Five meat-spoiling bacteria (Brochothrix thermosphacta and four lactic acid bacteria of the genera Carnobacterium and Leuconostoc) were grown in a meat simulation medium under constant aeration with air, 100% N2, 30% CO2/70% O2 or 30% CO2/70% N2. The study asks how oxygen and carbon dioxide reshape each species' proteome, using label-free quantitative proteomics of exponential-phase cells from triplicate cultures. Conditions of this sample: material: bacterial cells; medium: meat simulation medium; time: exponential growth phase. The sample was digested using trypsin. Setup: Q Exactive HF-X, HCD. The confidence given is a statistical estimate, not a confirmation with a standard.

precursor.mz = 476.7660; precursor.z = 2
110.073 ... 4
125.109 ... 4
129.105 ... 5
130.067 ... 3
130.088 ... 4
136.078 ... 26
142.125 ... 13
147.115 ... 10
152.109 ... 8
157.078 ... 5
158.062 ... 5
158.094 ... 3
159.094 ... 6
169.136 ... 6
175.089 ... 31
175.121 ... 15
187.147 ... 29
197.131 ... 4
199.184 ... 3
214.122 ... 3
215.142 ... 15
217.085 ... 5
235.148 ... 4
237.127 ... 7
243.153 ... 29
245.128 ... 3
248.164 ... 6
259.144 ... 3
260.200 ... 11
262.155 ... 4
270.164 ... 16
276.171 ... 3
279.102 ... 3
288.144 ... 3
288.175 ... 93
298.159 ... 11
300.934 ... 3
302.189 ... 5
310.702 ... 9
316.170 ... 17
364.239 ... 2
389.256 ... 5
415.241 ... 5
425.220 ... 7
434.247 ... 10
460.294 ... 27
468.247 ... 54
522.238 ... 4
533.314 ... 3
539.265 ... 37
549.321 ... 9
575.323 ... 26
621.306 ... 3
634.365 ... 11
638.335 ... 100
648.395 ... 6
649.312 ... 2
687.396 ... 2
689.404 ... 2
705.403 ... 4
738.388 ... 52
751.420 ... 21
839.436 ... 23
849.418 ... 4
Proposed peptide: LTYDALTR, very high, 99%
Modified residues: none
Chemical formula: C42H69N11O14
Intensity explained: 33%
Bonds covered: 7 of 7
Protein: Formate--tetrahydrofolate ligase (fhs, A0A2X0RNJ5)
Measured neutral mass: 951.517 Da
Residues the ladder does not order: none
Labelled peaks: precursor-NH3 2+ 468.247 | y6 738.388 | a2 187.147 | y4 460.294 | y5 575.323 | imm Y 136.078 | y7 839.436 | y1 175.121 | b2 215.142 | y3 389.256 | b2-H2O 197.131 | y2 276.171 | y1-NH3 158.094 | y2-NH3 259.144